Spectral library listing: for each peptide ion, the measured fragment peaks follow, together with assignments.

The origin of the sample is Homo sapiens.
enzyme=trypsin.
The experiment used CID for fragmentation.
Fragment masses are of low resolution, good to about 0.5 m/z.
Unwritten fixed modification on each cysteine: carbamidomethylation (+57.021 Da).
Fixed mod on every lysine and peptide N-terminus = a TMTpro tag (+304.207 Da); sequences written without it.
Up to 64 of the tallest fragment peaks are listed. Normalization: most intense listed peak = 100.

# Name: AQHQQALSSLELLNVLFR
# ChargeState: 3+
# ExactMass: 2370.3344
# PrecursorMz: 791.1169
# mass/charge	INTENSITY	assignment
451.33	100
452.34	21
484.81	29	b6++
485.35	13
541.38	23	b7++
564.48	16
575.89	14
610.28	14
619.39	30
637.43	66
638.39	25
641.37	19	b3
648.33	26	y5
675.86	18
676.33	13
680.24	26
680.86	15
708.46	21
709.58	14
727.37	15
734.56	17
735.34	15
735.89	12
749.48	38	b11++
749.93	17
750.90	14
755.31	17
758.43	14
761.55	20	y6
762.54	15
767.91	30
768.41	26
770.12	14
770.48	12
771.31	16
773.35	65
774.03	13
774.50	21
775.39	20
776.28	12
779.43	16
782.17	26
805.94	14	b12++
836.54	15
849.89	17
850.41	12
858.93	23
859.38	16
862.38	15
862.91	12
867.93	17
904.53	12
951.45	15
951.94	28
952.49	12
956.57	12
957.05	14
969.12	12	b15++
1003.61	29	y8
1020.40	14
1025.58	19	b16++
1026.03	15
1167.77	13
1290.80	23	y11
$$$$
Estimated probability: 99%

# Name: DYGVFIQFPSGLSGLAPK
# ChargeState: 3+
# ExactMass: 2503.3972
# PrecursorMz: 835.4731
# mass/charge	INTENSITY	assignment
451.25	6
530.81	5
548.38	100	y2
548.88	4
549.39	25
612.34	5	a3
619.38	23	y3
620.21	5	y3 iso1
637.85	4
683.34	21
684.36	6
732.54	4	y4
739.44	9	b4
740.42	5	b4 iso1
749.97	3
759.43	4
761.38	4
789.60	9	y5
801.41	5
801.86	5
802.35	5
803.61	3
807.31	4
807.93	3
808.33	9
808.98	32
809.70	5
812.36	3
814.39	5
814.88	9
815.43	14	b12++
815.98	3
817.54	11
818.39	5
823.82	8
824.38	3
826.85	5
858.47	3
877.91	4
878.41	7
878.92	3
886.53	7	b5
887.47	7
939.11	4
943.49	9	b15++
944.05	17
944.56	8
958.52	5
959.55	4
967.95	3
968.55	4
970.51	4
979.01	26
979.48	40	b16++
980.00	17
980.52	4
999.56	14	b6
1000.64	8	b6 iso1
1127.64	19	b7
1128.69	12	b7 iso1
1218.59	3
1274.73	28	b8
1275.76	25	b8 iso1
1276.66	5
$$$$
Estimated probability: 99%

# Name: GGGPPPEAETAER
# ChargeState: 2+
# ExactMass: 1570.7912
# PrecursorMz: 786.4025
# mass/charge	INTENSITY	assignment
274.18	6
275.15	5
320.27	5
321.24	14
419.31	5	b2
451.36	9
466.24	15
467.21	5
476.32	25	y4 or b3
595.45	8
596.54	10
627.37	7
633.90	7
642.32	7
651.22	5
654.36	6
668.48	37
669.25	7
671.42	7
672.37	8
676.40	16	y6
677.33	7	y6 iso1
686.49	6
687.39	6
694.43	11
696.52	5
699.33	10
704.40	8
726.46	8
742.36	8
743.42	16
750.40	17
751.32	11
754.35	10
754.84	5
755.35	8
756.15	6
756.54	5
758.39	7
764.42	11
764.85	8
768.02	9
768.51	100
769.48	43
770.41	6
777.49	24	prec-H2O++
777.90	13
896.59	13	b7
902.50	7	y8
967.51	5	b8
999.57	6	y9
1096.65	30	y10 or b9
1097.57	8
1210.62	6	y12
1342.70	5
1397.76	8	b12
1410.70	5
1411.75	14
1412.70	11
1413.66	6
1414.71	11
1415.80	17
1416.72	28
1417.73	29
$$$$
Estimated probability: 99%

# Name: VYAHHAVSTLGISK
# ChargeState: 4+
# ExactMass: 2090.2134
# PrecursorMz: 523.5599
# mass/charge	INTENSITY	assignment
193.24	3
211.28	3
260.65	2
269.66	19	y2++
270.12	5
311.25	2
317.24	2
323.24	2
326.22	5
328.15	2
345.68	5
354.69	3
387.29	40
387.95	2
450.19	3
451.29	43	y1
451.82	2
452.29	7
453.04	2
461.85	2
466.28	2
472.14	2
475.03	2
480.83	16
481.28	15	b11+++
492.26	2
502.42	4
505.22	5
506.30	2
507.99	5
508.69	2
509.20	18	y12+++
509.69	26
511.50	2
514.70	19
537.39	4
538.38	75	y2
539.28	12
541.54	7
541.87	9	b7++
542.35	5
547.13	2
547.85	100	b13+++
615.51	2
615.94	1
617.77	2
626.80	4
627.33	2
635.76	2
683.34	5
683.81	3
690.37	2
692.34	9	b10++
692.83	6
705.37	2
706.87	3
707.41	2
708.38	2
720.35	5
720.85	78	b11++
721.45	75
777.36	22	b12++
777.86	15
778.39	5
$$$$
Estimated probability: 99%

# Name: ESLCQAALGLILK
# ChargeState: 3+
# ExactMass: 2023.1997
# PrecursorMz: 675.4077
# mass/charge	INTENSITY	assignment
388.29	6
389.32	1
433.27	2
434.31	2
450.36	5
451.34	100	y1
451.82	5
452.33	21
453.32	2
481.08	1
497.23	6	b6++
497.78	4
508.34	2
532.32	1
532.78	16	b7++
533.41	9
546.44	4	y2-H2O
547.40	2	y2-H2O iso1
563.46	2
564.46	80	y2
565.43	24	y2 iso1
566.46	3
567.25	1
580.27	2
588.86	1
589.33	15	b8++
589.95	13
609.29	1
617.23	4
617.82	68	b9++
618.33	42
618.88	9
619.31	2
621.43	1
629.27	1
630.33	1
657.50	3
658.29	2
659.51	3	y3-H2O
660.41	1	y3-H2O iso1
663.78	1
666.66	1
704.82	1
729.81	2
730.36	5
730.91	97	b11++
731.40	95
731.98	41
733.09	1
786.67	4
787.15	2
787.47	50
787.94	65	b12++
788.47	29
789.09	5
790.58	3	y4
832.51	3
833.50	1
847.62	5	y5
848.56	2	y5 iso1
993.50	1
1064.57	3	b7
1065.46	1	b7 iso1
1177.65	2
$$$$
Estimated probability: 99%